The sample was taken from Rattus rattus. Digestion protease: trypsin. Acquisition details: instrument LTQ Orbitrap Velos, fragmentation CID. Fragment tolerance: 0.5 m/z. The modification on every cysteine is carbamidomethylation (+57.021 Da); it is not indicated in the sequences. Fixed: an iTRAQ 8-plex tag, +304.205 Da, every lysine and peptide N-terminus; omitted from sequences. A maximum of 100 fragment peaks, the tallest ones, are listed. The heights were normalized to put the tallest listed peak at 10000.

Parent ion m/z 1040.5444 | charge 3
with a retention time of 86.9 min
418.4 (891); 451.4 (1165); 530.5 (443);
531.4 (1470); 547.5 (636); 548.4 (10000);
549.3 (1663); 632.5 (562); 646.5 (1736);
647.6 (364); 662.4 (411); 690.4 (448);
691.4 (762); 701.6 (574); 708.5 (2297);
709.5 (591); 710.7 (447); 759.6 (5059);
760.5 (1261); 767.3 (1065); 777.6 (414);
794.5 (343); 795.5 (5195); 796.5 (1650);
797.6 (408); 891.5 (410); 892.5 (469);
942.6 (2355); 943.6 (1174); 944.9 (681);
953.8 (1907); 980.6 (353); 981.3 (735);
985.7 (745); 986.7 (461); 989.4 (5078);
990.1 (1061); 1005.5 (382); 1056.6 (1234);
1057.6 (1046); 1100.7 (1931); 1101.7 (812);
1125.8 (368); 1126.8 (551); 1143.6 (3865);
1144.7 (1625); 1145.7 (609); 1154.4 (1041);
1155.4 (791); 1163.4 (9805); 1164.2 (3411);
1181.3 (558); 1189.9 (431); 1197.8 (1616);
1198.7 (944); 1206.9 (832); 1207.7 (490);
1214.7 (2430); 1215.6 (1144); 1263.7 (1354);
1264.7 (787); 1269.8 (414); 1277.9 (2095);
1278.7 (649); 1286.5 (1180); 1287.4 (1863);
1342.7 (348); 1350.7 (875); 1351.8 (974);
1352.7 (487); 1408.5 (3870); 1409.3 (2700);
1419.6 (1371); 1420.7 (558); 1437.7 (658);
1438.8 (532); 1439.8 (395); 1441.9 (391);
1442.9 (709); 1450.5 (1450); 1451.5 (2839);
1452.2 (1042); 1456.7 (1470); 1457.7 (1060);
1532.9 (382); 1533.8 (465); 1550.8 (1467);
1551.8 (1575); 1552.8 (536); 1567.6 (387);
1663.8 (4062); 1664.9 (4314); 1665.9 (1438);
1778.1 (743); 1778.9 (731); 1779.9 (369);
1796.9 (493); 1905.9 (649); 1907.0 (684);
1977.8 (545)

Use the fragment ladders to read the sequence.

Given a precursor m/z of 1040.5444 and a charge of 3+, the neutral mass equals 3118.611 Da.

y series, reading in from the C-terminus, initial value water plus a proton (19.018):
y1 451.4: +432.4 = K(+304.21)
y2 548.4: +97.0 = P
y3 708.5: +160.1 = C(+57.02)
y4 795.5: +87.0 = S
y5 942.6: +147.1 = F
y6 1056.6: +114.0 = N
y7 1143.6: +87.0 = S
y8 1214.7: +71.1 = A
y10 1456.7: +242.0 = a gap consistent with E + L/I, or N + Q
The last y ion falls 1662.9 short of MH+, which corresponds to a gap that this step does not resolve

Take a proton (1.007) as the start and read the b series from the N-terminus:
b1 418.4: +417.4 = L/I with the terminal +304.21
b3 646.5: +228.1 = a gap consistent with D + L/I, or E + V, or M + P, or N + N
b4 759.6: +113.1 = L/I
b6 985.7: +226.1 = a gap consistent with E + P, or L/I + L/I
b7 1100.7: +115.0 = D
b8 1263.7: +163.0 = Y
b9 1350.7: +87.0 = S
b10 1437.7: +87.0 = S
b11 1550.8: +113.1 = L/I
b12 1663.8: +113.0 = L/I
b13 1778.1: +114.3 = N

Between the cleavages of b 1778.1 and y 1214.7, by the precursor mass: 127.8 = Q

Putting the steps together: L[gap 228.1]L[gap 226.1]DYSSLLNQASNFSCPK. This is not a full sequence. L stands for leucine or isoleucine, which have the same mass.

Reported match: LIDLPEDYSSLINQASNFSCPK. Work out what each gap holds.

- ID: calculated 228.111, observed 228.1
- PE: calculated 226.095, observed 226.1
Total: 3118.611 Da calculated, 3118.611 Da from the precursor.

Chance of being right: 0.99
Assigned peaks:
  418.4 b1
  451.4 y1
  531.4 b2 or y2-NH3
  548.4 y2
  549.3 y2 M+1
  646.5 b3
  647.6 b3 M+1
  690.4 y3-H2O
  691.4 y3-NH3
  708.5 y3
  709.5 y3 M+1
  759.6 b4
  760.5 b4 M+1
  777.6 y4-H2O
  795.5 y4
  796.5 y4 M+1
  942.6 y5
  943.6 y5 M+1
  953.8 b14²⁺
  985.7 b6
  986.7 b6 M+1
  989.4 b15²⁺
  1056.6 y6
  1057.6 y6 M+1
  1100.7 b7
  1101.7 b7 M+1
  1143.6 y7
  1144.7 y7 M+1
  1154.4 b18-H2O²⁺
  1163.4 b18²⁺
  1181.3 y18²⁺
  1197.8 b19-H2O²⁺
  1206.9 b19²⁺
  1214.7 y8
  1215.6 y8 M+1
  1263.7 b8
  1264.7 b8 M+1
  1277.9 b20-H2O²⁺
  1350.7 b9
  1351.8 y21²⁺
  1437.7 b10
  1456.7 y10
  1457.7 y10 M+1
  1532.9 b11-H2O
  1550.8 b11
  1663.8 b12
  1664.9 b12 M+1
  1778.1 b13
  1778.9 b13 M+1